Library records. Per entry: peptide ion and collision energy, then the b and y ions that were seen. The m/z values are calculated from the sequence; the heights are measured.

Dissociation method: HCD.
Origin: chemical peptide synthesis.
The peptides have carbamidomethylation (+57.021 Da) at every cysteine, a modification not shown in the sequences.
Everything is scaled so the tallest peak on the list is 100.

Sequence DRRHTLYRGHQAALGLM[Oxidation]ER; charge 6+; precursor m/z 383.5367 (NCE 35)
175.119 <57> "y1"
214.622 <4> "b3(2+)"
226.102 <3> "y3(2+)"
272.135 <2> "b2"
282.644 <1> "y4(2+)"
283.151 <3> "b4(2+)"
304.162 <54> "y2"
333.675 <1> "b5(2+)"
366.869 <4> "b8(3+)"
385.876 <5> "b9(3+)"
390.217 <3> "b6(2+)"
428.236 <4> "b3"
431.562 <79> "b10(3+)"
451.197 <26> "y3"
474.248 <83> "b11(3+)"
497.927 <100> "b12(3+)"
521.606 <89> "b13(3+)"
559.301 <10> "b14(3+)"
578.310 <22> "b9(2+)"
621.302 <2> "y5"
646.840 <3> "b10(2+)"
746.387 <2> "b12(2+)"
781.906 <2> "b13(2+)"

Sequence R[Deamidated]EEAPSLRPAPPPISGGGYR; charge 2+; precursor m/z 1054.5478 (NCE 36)
175.119 <20> "y1"
287.135 <2> "b2"
416.178 <2> "b3"
500.764 <7> "y10(2+)"
509.247 <7> "y5"
596.279 <7> "y6"
662.860 <3> "y13(2+)"
719.402 <9> "y14(2+)"
806.416 <6> "y8"
811.444 <18> "y16(2+)"
846.963 <100> "y17(2+)"
903.468 <7> "y9"
911.484 <51> "y18(2+)"
940.485 <6> "b8"
967.492 <7> "b19(2+)"
976.005 <32> "y19(2+)"
1000.521 <37> "y10"
1037.537 <18> "b9"
1108.575 <3> "b10"
1168.611 <89> "y12"

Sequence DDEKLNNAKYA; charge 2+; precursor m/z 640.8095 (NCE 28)
231.061 <17> "b2"
253.118 <96> "y2"
360.104 <12> "b3"
381.213 <23> "y3"
461.261 <12> "y8(2+)"
525.783 <38> "y9(2+)"
583.296 <38> "y10(2+)"
596.286 <100> "b10(2+)"
601.283 <15> "b5"
680.336 <23> "y6"
715.326 <20> "b6"
793.420 <19> "y7"
900.406 <44> "b8"
921.515 <13> "y8"
1028.501 <53> "b9"